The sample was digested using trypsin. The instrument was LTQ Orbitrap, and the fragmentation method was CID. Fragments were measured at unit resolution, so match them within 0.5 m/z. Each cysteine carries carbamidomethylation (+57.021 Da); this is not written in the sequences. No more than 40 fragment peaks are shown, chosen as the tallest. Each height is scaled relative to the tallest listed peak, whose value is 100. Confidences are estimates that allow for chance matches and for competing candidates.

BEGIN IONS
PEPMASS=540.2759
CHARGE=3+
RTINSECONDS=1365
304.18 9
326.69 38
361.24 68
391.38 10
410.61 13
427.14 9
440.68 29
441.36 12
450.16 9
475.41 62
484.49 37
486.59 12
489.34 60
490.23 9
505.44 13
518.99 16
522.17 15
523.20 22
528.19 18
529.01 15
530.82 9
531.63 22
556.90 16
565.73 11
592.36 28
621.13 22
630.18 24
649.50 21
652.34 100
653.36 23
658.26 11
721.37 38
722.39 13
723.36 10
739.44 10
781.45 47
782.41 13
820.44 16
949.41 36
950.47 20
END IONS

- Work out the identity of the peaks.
  304.18 is y2 +ER, 361.24 is y3 +G, 489.34 is y4 +Q, 652.34 is y5 +Y, 326.69 is y5²⁺, 781.45 is y6 +E, 391.38 is y6²⁺, 440.68 is y7²⁺ +V, 505.44 is y8²⁺ +E, 739.44 is b7, 484.49 is b9²⁺ +VE, 565.73 is b10²⁺ +Y, 630.18 is b11²⁺ +Q, 658.26 is b12²⁺ +G, 592.36 is b6-H2O, 475.41 is b9-H2O²⁺, 556.90 is b10-H2O²⁺, 649.50 is b12-H2O²⁺, 490.23 is y4 iso1, 653.36 is y5 iso1, 782.41 is y6 iso1

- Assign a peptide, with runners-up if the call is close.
  EGKPVVEVEYQGER [confident, 99%]

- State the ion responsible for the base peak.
  Peak at m/z 652.34, assigned y5: the last 5 residues (YQGER), charge 1+.

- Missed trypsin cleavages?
  No missed sites.

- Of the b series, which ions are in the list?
  b7, b9, b10, b11 and b12.

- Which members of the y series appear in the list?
  y2, y3, y4, y5, y6, y7 and y8.